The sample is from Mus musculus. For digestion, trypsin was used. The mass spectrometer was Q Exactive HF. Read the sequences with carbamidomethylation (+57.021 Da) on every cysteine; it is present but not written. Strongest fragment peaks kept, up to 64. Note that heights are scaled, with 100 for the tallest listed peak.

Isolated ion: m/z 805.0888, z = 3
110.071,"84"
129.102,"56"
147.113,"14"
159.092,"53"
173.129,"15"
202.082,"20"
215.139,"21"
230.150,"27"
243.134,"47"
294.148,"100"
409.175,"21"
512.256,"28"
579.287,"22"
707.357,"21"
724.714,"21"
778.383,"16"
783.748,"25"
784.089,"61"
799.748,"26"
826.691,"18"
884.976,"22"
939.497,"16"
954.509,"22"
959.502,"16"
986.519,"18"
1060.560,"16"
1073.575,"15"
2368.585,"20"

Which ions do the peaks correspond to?
147.11 = y1 | 294.15 = y2 | 409.18 = y3 | 512.26 = y8²⁺ | 986.52 = y16²⁺ | 243.13 = b2 | 579.29 = b5 | 778.38 = b7 | 884.98 = b15²⁺ | 1060.56 = b18²⁺ | 129.10 = y1-H2O | 230.15 = y2-CH4SO | 959.50 = y8-CH4SO | 954.51 = y16-CH4SO²⁺ | 1073.58 = b10-H2O | 215.14 = a2 | 783.75 = prec-CH4SO³⁺ | 110.07 = imm. H | 159.09 = imm. W | 784.09 = prec-CH4SO³⁺ iso1

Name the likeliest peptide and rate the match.
LEAQHQALVTLWHQLHVDM(ox)K [99%]

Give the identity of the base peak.
m/z 294.148 is due to y2, that is, the last 2 residues (MK), charge 1+.

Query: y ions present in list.
y1, y2, y3, y8 and y16.

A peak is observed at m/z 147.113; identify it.
The annotation at m/z 147.113 is y1, which stands for the last residue (K), charge 1+.